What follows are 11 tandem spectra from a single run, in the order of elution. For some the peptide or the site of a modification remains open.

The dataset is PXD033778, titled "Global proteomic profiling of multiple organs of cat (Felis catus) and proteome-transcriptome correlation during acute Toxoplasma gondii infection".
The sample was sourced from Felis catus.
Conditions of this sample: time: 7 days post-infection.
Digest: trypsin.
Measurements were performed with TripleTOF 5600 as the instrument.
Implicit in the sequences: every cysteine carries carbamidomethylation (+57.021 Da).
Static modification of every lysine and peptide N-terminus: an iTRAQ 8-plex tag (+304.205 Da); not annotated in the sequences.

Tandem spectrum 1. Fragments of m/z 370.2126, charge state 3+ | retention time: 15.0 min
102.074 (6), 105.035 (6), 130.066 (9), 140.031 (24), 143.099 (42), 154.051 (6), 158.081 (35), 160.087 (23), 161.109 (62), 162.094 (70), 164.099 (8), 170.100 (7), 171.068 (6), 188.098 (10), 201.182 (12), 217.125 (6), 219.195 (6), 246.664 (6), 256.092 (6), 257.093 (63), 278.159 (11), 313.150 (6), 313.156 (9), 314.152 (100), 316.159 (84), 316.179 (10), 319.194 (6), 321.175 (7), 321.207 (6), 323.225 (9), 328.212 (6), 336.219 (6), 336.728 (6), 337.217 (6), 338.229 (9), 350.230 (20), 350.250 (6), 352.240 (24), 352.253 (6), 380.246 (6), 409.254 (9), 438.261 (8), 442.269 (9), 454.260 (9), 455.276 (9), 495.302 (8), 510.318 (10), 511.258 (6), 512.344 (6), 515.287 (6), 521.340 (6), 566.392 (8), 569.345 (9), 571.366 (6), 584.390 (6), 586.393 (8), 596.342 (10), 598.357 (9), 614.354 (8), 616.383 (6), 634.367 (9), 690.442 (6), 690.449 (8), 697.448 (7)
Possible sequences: no confident match

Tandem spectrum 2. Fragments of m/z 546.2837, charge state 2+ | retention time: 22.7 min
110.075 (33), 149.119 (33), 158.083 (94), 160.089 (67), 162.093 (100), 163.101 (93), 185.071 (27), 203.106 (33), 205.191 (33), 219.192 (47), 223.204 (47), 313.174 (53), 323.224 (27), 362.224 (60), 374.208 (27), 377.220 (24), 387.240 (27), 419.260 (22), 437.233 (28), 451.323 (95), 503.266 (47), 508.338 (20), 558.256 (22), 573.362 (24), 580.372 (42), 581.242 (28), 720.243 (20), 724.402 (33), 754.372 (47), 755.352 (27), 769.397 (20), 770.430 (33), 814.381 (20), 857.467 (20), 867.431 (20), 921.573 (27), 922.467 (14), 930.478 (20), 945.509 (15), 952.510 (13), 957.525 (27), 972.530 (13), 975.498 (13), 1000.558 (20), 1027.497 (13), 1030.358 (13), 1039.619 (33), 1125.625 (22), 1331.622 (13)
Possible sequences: unidentified

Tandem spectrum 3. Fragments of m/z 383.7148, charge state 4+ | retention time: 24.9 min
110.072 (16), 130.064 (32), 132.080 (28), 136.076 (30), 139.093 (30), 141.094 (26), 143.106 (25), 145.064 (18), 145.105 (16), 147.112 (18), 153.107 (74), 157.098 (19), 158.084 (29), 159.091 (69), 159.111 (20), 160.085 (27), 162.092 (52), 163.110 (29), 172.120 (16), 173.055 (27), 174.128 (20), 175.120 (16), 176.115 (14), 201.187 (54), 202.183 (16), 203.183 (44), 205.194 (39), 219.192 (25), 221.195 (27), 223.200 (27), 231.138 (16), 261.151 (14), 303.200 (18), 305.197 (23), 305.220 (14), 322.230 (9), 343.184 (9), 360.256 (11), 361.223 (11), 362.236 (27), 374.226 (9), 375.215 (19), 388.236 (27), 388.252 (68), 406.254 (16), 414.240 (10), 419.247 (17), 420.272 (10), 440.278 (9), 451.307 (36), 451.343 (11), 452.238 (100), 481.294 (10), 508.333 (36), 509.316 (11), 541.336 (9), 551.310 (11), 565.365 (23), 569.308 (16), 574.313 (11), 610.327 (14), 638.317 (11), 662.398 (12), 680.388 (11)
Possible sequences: none found

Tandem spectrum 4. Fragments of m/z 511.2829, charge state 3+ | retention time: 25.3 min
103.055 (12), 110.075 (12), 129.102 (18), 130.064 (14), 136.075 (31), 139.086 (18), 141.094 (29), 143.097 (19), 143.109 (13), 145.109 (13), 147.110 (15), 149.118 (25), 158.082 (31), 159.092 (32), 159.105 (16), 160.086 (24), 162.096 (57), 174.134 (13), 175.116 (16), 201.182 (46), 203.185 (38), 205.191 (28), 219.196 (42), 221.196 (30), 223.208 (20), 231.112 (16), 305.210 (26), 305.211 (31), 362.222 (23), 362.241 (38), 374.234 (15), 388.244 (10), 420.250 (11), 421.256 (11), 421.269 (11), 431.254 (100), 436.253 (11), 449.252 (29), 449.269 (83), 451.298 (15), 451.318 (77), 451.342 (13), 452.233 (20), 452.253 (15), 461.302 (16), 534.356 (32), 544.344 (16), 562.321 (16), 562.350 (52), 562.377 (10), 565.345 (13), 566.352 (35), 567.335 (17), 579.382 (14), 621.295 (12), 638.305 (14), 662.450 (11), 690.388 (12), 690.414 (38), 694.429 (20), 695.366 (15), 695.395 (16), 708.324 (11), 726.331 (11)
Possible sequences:
  GSLQFEDK - fairly high
Formula: C54[13C]14H110N16[15N]2O21
Bonds covered: 7 of 7
Peak annotations: 362.241 b1 | 421.269 a2 | 431.254 b2-H2O | 449.269 b2 | 451.318 y1 | 534.356 a3 | 544.344 b3-H2O | 562.350 b3 | 566.352 y2 | 690.414 b4 | 695.395 y3

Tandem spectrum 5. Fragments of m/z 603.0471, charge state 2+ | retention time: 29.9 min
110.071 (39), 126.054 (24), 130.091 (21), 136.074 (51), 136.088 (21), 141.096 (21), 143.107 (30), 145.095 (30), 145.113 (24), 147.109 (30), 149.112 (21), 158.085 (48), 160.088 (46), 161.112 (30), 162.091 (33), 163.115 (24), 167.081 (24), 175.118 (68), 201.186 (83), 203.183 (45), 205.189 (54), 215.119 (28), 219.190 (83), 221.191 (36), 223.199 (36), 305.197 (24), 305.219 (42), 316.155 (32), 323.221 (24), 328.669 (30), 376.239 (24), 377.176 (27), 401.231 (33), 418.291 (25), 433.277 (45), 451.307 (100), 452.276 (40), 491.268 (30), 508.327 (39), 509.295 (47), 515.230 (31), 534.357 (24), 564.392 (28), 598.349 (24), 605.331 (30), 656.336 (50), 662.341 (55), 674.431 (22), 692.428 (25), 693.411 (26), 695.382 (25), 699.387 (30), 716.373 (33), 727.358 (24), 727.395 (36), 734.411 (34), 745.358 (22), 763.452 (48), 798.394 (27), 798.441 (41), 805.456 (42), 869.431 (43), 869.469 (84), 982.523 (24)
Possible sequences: no peptide assigned

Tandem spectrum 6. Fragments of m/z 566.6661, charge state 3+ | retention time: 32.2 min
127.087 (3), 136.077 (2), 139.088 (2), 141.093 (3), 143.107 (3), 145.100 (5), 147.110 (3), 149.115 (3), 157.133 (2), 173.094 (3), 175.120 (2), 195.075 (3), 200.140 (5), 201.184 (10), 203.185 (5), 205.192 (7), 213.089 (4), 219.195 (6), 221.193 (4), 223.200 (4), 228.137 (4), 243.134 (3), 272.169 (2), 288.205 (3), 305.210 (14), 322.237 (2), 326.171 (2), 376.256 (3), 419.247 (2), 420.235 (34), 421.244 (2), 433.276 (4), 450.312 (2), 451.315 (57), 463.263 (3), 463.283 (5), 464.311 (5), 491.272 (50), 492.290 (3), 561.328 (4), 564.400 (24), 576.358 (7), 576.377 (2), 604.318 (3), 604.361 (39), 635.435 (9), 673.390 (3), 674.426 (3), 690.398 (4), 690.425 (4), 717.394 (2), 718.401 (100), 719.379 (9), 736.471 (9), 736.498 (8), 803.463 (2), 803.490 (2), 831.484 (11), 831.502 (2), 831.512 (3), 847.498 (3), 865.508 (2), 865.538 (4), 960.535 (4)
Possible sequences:
  ADILDQMRK - very low
Peak annotations: 376.256 b1 | 451.315 y1 | 463.283 a2 | 491.272 b2 | 576.358 a3 | 604.361 b3 | 960.535 b6

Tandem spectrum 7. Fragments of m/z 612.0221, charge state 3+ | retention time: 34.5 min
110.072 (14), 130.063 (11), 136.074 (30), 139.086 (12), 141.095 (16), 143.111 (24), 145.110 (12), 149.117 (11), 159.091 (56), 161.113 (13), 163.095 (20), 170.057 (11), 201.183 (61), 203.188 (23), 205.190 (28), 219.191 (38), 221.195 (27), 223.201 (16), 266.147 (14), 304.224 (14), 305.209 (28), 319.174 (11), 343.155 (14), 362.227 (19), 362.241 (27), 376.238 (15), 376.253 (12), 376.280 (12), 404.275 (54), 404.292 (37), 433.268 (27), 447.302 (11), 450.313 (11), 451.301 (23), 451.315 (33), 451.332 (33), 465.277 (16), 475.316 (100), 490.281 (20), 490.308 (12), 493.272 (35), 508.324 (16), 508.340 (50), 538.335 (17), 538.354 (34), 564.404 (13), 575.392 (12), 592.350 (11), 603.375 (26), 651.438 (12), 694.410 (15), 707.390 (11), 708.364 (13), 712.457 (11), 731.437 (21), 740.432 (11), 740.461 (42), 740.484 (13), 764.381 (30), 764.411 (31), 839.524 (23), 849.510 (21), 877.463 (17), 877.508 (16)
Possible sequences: no peptide assigned

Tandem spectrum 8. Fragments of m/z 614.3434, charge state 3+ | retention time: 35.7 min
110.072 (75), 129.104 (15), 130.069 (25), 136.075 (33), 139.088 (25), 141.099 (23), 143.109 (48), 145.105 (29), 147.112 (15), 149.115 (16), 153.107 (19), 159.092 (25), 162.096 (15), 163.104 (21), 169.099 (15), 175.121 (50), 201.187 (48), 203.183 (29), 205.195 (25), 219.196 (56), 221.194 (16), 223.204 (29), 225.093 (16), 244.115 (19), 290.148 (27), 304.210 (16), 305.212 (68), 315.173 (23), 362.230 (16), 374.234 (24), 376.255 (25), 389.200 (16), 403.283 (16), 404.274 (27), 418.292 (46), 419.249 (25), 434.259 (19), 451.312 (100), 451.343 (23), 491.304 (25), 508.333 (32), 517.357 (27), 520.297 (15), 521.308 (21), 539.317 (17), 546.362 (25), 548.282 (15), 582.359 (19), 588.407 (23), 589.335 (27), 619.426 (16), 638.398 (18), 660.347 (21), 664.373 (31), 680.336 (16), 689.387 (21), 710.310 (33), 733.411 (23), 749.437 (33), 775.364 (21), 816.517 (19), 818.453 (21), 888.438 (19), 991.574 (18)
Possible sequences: not identified

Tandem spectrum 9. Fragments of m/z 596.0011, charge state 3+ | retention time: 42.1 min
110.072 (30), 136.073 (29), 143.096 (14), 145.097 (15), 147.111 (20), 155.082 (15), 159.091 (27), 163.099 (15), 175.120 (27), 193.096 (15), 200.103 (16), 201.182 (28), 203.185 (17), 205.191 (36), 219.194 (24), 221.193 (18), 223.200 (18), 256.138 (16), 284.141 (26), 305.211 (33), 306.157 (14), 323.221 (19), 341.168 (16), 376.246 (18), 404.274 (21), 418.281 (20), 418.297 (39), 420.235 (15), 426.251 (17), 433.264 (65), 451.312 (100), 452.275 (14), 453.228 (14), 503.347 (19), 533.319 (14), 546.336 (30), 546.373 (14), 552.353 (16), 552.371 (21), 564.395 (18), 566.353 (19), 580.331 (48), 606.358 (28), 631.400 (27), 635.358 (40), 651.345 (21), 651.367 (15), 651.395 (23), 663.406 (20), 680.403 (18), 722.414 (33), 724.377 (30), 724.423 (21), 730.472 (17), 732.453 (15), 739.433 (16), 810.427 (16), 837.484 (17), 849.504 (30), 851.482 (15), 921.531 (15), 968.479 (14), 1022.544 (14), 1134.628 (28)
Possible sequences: unknown

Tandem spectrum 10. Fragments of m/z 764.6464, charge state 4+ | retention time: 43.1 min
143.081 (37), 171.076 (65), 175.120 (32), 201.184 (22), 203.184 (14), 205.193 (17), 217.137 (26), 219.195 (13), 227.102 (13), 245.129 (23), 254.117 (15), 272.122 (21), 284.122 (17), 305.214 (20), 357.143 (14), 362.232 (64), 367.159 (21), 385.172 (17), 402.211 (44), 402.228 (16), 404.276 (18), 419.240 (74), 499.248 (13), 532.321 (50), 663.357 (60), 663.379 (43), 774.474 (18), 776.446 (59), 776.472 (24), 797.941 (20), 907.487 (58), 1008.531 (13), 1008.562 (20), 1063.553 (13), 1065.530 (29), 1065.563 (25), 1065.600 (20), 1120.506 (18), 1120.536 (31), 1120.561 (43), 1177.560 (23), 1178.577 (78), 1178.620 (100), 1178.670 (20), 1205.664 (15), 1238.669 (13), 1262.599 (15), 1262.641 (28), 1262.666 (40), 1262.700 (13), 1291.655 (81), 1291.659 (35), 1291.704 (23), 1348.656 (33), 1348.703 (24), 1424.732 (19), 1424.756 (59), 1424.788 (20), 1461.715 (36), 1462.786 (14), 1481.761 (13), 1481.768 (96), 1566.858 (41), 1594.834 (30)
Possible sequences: no confident match

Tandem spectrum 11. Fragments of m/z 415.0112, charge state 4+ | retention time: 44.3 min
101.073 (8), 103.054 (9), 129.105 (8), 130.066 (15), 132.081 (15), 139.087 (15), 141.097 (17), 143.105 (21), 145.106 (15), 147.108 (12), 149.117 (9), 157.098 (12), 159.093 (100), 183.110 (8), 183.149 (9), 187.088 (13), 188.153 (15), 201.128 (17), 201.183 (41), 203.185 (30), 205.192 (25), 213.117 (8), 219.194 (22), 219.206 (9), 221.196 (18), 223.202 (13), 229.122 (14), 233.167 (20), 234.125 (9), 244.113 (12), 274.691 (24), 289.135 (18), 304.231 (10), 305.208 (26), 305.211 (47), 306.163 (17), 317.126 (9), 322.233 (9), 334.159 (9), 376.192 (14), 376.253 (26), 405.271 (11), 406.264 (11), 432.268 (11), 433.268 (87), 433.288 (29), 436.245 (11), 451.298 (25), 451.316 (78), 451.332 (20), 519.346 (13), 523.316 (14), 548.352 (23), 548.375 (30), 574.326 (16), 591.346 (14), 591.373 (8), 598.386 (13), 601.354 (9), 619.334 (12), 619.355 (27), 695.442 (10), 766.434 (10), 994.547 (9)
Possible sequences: not identified